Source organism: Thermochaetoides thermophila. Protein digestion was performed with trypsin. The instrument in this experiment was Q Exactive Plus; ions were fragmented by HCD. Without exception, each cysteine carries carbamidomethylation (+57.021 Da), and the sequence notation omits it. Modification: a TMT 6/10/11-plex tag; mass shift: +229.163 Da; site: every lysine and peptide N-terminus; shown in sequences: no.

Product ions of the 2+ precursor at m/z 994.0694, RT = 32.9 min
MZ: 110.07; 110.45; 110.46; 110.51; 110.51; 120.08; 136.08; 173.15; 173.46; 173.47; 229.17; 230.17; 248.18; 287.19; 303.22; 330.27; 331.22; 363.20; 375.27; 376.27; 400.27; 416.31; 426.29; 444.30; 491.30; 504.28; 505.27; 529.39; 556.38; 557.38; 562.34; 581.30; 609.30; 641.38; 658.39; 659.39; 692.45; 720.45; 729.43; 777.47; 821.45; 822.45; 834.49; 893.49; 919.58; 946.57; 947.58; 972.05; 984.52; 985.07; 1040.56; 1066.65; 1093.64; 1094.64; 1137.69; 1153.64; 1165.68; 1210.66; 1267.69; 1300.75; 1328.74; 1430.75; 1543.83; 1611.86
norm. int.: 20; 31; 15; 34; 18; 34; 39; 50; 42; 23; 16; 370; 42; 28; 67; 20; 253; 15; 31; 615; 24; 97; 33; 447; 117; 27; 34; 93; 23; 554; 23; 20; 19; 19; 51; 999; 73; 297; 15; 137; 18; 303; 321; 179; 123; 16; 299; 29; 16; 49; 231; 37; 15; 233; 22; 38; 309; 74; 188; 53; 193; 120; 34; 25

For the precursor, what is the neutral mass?
1986.124 Da = 2 × (m/z − 1.00728).

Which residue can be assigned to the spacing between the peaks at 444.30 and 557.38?
The spacing of 113.08 matches leucine or isoleucine (L/I), whose residue mass is 113.08.

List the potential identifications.
TLLYGGIFAYPADK
Posterior probability: 0.99

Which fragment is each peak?
376.27 y1; 491.30 y2; 562.34 y3; 659.39 y4; 822.45 y5; 893.49 y6; 1040.56 y7; 1153.64 y8; 1210.66 y9; 1267.69 y10; 1430.75 y11; 1543.83 y12; 331.22 b1; 444.30 b2; 557.38 b3; 720.45 b4; 777.47 b5; 834.49 b6; 947.58 b7; 1094.64 b8; 1165.68 b9; 1328.74 b10; 1611.86 b13; 641.38 y4-H2O; 426.29 b2-H2O; 303.22 a1; 416.31 a2; 529.39 a3; 692.45 a4; 919.58 a7; 1066.65 a8; 1137.69 a9; 1300.75 a10; 985.07 p-H2O++; 120.08 imm. F; 136.08 imm. Y; 230.17 intact tag

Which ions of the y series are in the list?
y1, y2, y3, y4, y5, y6, y7, y8, y9, y10, y11 and y12.

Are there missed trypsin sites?
None present.